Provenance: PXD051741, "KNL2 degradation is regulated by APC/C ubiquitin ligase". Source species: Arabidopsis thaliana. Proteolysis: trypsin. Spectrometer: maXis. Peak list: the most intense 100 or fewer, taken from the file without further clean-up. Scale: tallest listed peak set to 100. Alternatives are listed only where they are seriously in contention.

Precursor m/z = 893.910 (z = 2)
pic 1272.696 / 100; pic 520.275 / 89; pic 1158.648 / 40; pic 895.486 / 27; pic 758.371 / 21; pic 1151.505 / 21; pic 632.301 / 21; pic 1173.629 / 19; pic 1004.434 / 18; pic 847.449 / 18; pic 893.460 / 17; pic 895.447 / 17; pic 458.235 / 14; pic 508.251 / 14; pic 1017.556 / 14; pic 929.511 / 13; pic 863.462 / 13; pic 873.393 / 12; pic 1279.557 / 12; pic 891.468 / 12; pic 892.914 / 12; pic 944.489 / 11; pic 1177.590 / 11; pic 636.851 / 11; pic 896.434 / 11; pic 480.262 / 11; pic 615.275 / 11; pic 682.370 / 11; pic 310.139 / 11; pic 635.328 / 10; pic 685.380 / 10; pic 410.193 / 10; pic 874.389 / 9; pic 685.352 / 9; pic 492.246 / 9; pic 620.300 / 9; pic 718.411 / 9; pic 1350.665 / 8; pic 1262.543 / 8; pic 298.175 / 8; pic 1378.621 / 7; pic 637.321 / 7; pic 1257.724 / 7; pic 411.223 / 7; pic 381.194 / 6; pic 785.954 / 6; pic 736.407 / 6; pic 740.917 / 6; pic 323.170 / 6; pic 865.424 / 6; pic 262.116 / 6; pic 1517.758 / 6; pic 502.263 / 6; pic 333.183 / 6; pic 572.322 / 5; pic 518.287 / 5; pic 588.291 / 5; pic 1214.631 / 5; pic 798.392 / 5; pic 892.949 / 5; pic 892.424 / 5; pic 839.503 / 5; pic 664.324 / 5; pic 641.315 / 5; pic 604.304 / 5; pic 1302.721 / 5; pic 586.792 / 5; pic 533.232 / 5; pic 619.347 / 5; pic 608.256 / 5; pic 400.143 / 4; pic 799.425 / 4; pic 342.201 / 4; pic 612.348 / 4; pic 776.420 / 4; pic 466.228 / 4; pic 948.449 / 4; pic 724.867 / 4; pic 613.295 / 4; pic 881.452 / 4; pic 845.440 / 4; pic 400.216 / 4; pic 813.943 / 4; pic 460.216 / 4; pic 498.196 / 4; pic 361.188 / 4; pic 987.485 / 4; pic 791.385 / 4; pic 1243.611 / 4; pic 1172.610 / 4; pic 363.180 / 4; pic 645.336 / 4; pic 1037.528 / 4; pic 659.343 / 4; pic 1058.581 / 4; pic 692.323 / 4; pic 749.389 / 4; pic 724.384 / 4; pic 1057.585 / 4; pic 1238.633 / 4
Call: GFGFVQFMDPADAADAK
Chance of being right: 0.90
Mods: none | Chemical formula: C81H115N19O25S | Calculated mass: 1785.8032 Da | Backbone bonds with an ion: 8 of 16
Interpreted peaks:
333.18	y3
758.37	y8
873.39	y9
1004.43	y10
1151.51	y11
1279.56	y12
1378.62	y13
262.12	b3
508.25	b5
1262.54	y12-NH3
480.26	a5
874.39	y9 iso1